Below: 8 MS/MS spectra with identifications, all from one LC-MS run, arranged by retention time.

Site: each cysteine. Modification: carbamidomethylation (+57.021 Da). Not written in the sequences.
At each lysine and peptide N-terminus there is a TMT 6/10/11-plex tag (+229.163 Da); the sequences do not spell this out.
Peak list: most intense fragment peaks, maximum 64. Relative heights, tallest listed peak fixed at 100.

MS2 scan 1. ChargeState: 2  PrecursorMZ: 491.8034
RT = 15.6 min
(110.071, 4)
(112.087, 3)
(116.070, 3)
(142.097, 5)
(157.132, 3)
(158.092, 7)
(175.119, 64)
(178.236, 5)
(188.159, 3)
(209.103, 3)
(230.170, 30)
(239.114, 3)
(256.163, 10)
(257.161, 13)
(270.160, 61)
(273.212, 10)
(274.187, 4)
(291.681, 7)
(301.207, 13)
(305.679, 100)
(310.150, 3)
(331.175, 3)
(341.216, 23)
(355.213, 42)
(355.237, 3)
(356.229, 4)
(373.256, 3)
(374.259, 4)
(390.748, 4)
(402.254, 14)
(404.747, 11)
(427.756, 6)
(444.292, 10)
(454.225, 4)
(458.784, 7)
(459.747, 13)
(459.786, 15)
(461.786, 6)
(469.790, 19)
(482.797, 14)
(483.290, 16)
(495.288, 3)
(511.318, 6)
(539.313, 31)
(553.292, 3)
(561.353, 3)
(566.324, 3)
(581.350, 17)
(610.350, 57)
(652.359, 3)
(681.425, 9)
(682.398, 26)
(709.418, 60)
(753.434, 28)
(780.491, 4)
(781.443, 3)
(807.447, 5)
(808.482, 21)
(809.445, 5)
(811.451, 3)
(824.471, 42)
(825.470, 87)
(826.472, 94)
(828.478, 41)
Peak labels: y1 +R (175.119) | y2 +V (274.187) | y3 +V (373.256) | y4 +A (444.292) | y5 +H (581.350) | y6 +T (682.398) | b1 +A (301.207) | b2 +T (402.254) | b3 +H (539.313) | b4 +A (610.350) | b4²⁺ (305.679) | b5 +V (709.418) | b5²⁺ (355.213) | b6 +V (808.482) | b6²⁺ (404.747) | y1-NH3 (158.092) | y2-NH3 (257.161) | y3-NH3 (356.229) | a1 (273.212) | a2 (374.259) | a3 (511.318) | a5 (681.425) | a6 (780.491) | precursor-H2O²⁺ (482.797) | precursor-NH3²⁺ (483.290) | internal-HA (209.103) | internal-TH (239.114) | internal-THA (310.150) | imm(H) (110.071) | imm(R-NH3) (112.087) | tag ion (230.170)
Interpretation: ATHAVVR
Probability correct: 99%
Calculated monoisotopic mass: 981.5923 Da
Measured neutral mass: 981.592 Da

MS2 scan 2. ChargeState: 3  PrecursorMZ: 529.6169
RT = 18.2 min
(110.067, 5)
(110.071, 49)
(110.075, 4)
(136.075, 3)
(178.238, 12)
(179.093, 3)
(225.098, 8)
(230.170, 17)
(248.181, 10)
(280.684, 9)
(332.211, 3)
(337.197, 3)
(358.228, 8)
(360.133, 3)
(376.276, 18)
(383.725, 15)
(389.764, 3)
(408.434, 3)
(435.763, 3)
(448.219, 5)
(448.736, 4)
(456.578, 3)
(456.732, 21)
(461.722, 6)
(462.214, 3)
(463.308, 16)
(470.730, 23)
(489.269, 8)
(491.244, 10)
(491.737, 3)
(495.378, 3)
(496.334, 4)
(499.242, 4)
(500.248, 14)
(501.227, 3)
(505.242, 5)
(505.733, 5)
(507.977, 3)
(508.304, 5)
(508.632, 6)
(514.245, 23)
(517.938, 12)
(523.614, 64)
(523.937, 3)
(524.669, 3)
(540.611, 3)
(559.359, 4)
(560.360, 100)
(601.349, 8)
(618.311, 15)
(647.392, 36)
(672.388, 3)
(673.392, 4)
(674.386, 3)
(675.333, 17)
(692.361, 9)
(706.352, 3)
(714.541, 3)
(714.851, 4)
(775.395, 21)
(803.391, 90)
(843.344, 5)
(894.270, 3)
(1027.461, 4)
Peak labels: y1 +K (376.276) | y2 +S (463.308) | y3 +P (560.360) | y3²⁺ (280.684) | y4 +S (647.392) | b1 +Q (358.228) | b2 +M (489.269) | b3 +E (618.311) | b4 +G (675.333) | b5 +Q (803.391) | b6²⁺ +H (470.730) | b7²⁺ +S (514.245) | y5-H2O²⁺ (383.725) | b6-H2O²⁺ (461.722) | b6-NH3²⁺ (462.214) | b7-H2O²⁺ (505.242) | b7-NH3²⁺ (505.733) | a5 (775.395) | precursor-H2O³⁺ (523.614) | precursor-NH3³⁺ (523.937) | internal-HS (225.098) | imm(H) (110.071) | tag ion (230.170)
Interpretation: QMEGQHSPSK
Probability correct: 99%
Calculated monoisotopic mass: 1585.8288 Da
Measured neutral mass: 1585.829 Da

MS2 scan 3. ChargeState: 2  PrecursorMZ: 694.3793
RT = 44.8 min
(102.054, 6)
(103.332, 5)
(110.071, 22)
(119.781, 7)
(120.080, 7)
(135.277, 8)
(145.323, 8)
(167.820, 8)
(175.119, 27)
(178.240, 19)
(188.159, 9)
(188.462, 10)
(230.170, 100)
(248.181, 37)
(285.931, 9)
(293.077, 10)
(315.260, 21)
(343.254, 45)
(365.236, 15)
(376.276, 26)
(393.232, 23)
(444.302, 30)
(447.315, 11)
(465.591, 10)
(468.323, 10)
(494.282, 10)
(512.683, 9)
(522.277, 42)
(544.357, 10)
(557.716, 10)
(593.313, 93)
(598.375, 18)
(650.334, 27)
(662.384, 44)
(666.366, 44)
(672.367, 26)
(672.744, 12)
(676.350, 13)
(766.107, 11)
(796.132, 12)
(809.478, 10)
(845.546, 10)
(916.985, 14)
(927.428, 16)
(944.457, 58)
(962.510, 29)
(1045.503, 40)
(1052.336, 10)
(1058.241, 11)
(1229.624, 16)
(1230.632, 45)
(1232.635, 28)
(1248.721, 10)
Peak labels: y1 +R (175.119) | y8 (944.457) | y9 +T (1045.503) | b1 +I (343.254) | b2 +T (444.302) | b4 +PG (598.375) | b6 +PN (809.478) | y8-NH3 (927.428) | a1 (315.260) | imm(E) (102.054) | imm(F) (120.080) | tag ion (230.170)
Interpretation: ITPGPNFQER
Probability correct: 99%
Calculated monoisotopic mass: 1386.7459 Da
Measured neutral mass: 1386.744 Da

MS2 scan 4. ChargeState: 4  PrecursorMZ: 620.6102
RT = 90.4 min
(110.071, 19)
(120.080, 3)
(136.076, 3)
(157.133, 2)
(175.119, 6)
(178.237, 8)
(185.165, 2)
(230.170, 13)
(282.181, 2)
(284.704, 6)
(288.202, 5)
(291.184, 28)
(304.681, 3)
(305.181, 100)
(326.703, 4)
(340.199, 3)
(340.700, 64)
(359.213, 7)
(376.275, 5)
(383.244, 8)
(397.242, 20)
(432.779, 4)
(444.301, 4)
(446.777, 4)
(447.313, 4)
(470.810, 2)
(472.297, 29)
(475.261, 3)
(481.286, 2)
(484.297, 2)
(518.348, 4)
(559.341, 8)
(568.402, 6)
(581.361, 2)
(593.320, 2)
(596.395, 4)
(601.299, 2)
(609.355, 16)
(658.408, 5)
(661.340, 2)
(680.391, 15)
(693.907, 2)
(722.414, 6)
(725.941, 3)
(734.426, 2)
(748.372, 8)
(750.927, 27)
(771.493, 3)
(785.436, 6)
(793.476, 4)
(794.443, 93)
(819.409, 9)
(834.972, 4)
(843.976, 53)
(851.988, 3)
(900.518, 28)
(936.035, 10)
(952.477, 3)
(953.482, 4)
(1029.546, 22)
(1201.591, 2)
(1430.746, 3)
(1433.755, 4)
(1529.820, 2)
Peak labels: y1 +R (175.119) | y4 +TAQ (475.261) | y5 +W (661.340) | y6 +S (748.372) | y7 +A (819.409) | y9 +PL (1029.546) | y10²⁺ +K (693.907) | y11²⁺ +G (722.414) | y12²⁺ +G (750.927) | y13²⁺ +S (794.443) | y14²⁺ +V (843.976) | y15²⁺ +L (900.518) | y16²⁺ +A (936.035) | b1 +E (359.213) | b2 +I (472.297) | b3 +H (609.355) | b3²⁺ (305.181) | b4 +A (680.391) | b4²⁺ (340.700) | b5 +L (793.476) | b5²⁺ (397.242) | b6²⁺ +V (446.777) | b10²⁺ (725.941) | b10³⁺ (484.297) | y13-H2O²⁺ (785.436) | y14-H2O²⁺ (834.972) | b7-H2O²⁺ (481.286) | a2 (444.301) | a3 (581.361) | internal-PLA (282.181) | internal-SGGK (559.341) | internal-KPL (568.402) | imm(H) (110.071) | tag ion (230.170)
Interpretation: EIHALVSGGKPLASWTAQR
Probability correct: 99%
Calculated monoisotopic mass: 2478.4113 Da
Measured neutral mass: 2478.412 Da

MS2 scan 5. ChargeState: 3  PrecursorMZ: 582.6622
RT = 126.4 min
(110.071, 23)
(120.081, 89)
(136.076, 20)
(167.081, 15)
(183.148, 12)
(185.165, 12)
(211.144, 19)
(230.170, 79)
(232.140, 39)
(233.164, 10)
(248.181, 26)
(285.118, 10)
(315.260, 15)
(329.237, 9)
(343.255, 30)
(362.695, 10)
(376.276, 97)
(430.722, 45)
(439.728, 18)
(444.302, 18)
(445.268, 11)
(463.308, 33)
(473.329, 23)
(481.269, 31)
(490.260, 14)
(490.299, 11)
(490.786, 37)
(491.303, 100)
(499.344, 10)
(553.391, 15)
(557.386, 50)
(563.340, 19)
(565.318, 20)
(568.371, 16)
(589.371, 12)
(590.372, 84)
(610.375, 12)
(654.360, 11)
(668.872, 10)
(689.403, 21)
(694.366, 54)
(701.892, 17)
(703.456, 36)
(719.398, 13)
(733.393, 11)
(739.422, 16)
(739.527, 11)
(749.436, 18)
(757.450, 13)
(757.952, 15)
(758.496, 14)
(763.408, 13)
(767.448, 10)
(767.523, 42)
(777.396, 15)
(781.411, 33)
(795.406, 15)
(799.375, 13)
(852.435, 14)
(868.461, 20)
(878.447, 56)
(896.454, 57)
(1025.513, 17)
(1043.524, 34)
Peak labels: y1 +K (376.276) | y2 +D (491.303) | y3 +V (590.372) | y4 +L (703.456) | b3 +FST (565.318) | b4 +E (694.366) | b5 +T (795.406) | b6 +T (896.454) | b7 +F (1043.524) | b5-H2O (777.396) | b6-H2O (878.447) | b7-H2O (1025.513) | a6 (868.461) | imm(F) (120.081) | tag ion (230.170)
Interpretation: FSTETTFLVDK
Probability correct: 99%
Calculated monoisotopic mass: 1744.9653 Da
Measured neutral mass: 1744.965 Da

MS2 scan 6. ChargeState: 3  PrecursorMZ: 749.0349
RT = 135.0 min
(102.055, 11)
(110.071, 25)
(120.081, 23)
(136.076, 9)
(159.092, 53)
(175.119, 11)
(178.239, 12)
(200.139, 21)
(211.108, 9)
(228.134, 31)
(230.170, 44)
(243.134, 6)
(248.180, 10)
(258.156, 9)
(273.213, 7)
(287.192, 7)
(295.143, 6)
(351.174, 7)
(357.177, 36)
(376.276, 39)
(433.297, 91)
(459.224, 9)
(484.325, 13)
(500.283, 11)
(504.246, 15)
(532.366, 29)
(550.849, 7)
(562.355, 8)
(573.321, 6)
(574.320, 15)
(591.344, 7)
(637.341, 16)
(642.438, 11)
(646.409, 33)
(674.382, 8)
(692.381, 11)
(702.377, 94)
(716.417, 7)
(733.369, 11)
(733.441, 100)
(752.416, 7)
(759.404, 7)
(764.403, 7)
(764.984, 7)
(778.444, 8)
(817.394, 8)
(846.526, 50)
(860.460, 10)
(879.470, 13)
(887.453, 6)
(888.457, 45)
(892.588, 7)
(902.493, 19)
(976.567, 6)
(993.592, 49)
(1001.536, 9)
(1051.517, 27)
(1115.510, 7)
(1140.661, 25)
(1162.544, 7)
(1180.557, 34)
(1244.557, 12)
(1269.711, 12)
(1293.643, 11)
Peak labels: y1 +R (175.119) | y5²⁺ (351.174) | y9 (1115.510) | y10 +E (1244.557) | b1 +G (287.192) | b3 +WT (574.320) | b4 +Q (702.377) | b5 +W (888.457) | b6 +I (1001.536) | y2-CH4SO (258.156) | y4-CH4SO (500.283) | y5-CH4SO (637.341) | y7-CH4SO (879.470) | y9-CH4SO (1051.517) | y10-CH4SO (1180.557) | y11-CH4SO (1293.643) | a4 (674.382) | a5 (860.460) | imm(E) (102.055) | imm(H) (110.071) | imm(W) (159.092) | tag ion (230.170)
Interpretation: GWTQWIEGDELHLEM[+15.9949]R
Probability correct: 99%
Calculated monoisotopic mass: 2244.0836 Da
Measured neutral mass: 2244.083 Da

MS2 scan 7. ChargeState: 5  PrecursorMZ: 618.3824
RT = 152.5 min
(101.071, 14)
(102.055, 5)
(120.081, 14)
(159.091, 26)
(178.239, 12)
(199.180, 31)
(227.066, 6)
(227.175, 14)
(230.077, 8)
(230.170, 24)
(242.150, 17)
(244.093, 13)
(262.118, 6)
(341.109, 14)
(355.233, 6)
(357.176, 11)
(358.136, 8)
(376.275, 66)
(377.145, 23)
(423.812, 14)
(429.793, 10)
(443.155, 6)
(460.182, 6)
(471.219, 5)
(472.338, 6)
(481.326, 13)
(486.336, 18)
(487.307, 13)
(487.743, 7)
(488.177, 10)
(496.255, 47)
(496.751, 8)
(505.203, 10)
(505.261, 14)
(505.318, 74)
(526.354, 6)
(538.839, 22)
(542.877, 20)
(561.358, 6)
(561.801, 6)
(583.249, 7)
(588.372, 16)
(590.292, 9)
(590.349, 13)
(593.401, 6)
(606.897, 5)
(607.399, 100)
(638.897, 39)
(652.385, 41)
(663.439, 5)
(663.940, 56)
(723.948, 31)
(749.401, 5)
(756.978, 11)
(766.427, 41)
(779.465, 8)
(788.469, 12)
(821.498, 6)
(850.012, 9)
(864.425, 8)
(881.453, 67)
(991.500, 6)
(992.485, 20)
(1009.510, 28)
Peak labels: y1 +K (376.275) | y3²⁺ +IK (423.812) | y4²⁺ +D (481.326) | y5²⁺ +D (538.839) | y6²⁺ +V (588.372) | y7²⁺ +T (638.897) | y9²⁺ +GL (723.948) | y10²⁺ +E (788.469) | b4²⁺ (429.793) | b5²⁺ +L (486.336) | b6²⁺ +I (542.877) | b7²⁺ +E (607.399) | b8²⁺ +L (663.940) | b9²⁺ +W (756.978) | b10²⁺ +E (821.498) | b11²⁺ +G (850.012) | y10-H2O²⁺ (779.465) | internal-LI-CO (199.180) | internal-LI (227.175) | imm(E) (102.055) | imm(W) (159.091) | tag ion (230.170)
Interpretation: KGLTLIELWEGLTVDDIKK
Probability correct: 99%
Calculated monoisotopic mass: 3086.8766 Da
Measured neutral mass: 3086.876 Da

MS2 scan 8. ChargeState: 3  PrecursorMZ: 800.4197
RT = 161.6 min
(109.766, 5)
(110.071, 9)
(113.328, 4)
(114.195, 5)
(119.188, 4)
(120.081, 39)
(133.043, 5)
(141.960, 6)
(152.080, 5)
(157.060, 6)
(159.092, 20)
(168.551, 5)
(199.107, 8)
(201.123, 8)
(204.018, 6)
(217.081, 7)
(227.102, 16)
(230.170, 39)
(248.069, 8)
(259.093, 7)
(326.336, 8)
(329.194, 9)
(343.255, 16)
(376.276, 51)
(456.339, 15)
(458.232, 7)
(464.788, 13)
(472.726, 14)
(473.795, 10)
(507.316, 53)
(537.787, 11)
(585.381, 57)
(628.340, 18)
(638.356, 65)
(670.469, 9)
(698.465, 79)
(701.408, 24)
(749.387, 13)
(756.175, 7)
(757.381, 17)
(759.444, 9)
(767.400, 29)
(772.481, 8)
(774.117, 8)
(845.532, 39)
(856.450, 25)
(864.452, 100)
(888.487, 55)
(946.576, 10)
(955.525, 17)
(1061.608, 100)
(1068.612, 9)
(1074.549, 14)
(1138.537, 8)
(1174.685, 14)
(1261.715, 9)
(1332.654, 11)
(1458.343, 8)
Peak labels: y1 +K (376.276) | y2 +M (507.316) | y3 +M (638.356) | y4 +E (767.400) | y5 +P (864.452) | b1 +L (343.255) | b2 +L (456.339) | b3 +E (585.381) | b4 +L (698.465) | b5 +F (845.532) | b6 +T (946.576) | b7 +D (1061.608) | b8 +L (1174.685) | b9 +S (1261.715) | y4-H2O (749.387) | a4 (670.469) | internal-PE-CO (199.107) | internal-LS (201.123) | internal-TD (217.081) | internal-PE (227.102) | internal-SC (248.069) | imm(F) (120.081) | imm(C(cam)) (133.043) | tag ion (230.170)
Interpretation: LLELFTDLSCNPEMMK
Probability correct: 99%
Calculated monoisotopic mass: 2398.2352 Da
Measured neutral mass: 2398.237 Da

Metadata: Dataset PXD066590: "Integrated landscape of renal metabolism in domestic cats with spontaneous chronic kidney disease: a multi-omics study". Species: Felis catus. Tissue bead-beaten in RIPA, spiked with beta-lactoglobulin, reduced, alkylated, acetone precipitated, trypsin/Lys-C digested, TMT 6-plex labelled, pooled, RP and SCX cleaned; nanoLC-MS/MS on Orbitrap Fusion Lumos, three injections per TMT set. Sample details: material: kidney medulla. The proteins underwent trypsin digestion. The mass spectrometer was Orbitrap Fusion Lumos.